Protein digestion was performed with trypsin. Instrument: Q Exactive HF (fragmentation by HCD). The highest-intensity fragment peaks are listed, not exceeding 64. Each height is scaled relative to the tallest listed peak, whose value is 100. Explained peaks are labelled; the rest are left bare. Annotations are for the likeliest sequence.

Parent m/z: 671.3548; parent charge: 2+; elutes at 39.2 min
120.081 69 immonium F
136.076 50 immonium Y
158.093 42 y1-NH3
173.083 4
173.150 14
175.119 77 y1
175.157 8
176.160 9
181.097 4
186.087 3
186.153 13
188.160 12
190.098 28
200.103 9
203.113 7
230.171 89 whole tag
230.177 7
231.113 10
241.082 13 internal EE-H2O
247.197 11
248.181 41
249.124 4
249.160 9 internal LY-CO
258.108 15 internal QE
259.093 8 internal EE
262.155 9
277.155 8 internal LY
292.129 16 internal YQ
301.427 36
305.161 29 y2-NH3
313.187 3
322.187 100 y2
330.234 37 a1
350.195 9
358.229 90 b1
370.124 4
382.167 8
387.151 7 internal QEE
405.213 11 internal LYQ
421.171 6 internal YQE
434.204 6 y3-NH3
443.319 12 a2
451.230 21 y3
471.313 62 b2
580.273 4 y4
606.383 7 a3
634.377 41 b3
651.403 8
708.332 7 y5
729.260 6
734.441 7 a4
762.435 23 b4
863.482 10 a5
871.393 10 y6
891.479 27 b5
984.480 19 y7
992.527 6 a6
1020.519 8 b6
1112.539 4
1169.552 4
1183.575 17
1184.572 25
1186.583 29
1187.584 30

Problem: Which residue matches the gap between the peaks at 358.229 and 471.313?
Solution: With a residue mass of 113.084, leucine or isoleucine (L/I) matches the gap of 113.084.

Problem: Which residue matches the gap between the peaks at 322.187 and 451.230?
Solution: gap=129.043; residue=glutamate (E); residue mass=129.043

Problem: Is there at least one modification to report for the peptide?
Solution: Yes. Reportable: a TMT 6/10/11-plex tag on the N-terminus.

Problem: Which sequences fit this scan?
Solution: (tmt)-QLYQEEFR
Match confidence: high
Runners-up: none in contention

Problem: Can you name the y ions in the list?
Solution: y1, y2, y3, y4, y5, y6 and y7.

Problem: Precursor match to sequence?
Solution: Calculated m/z 671.3537 implies an error of +1.7 ppm.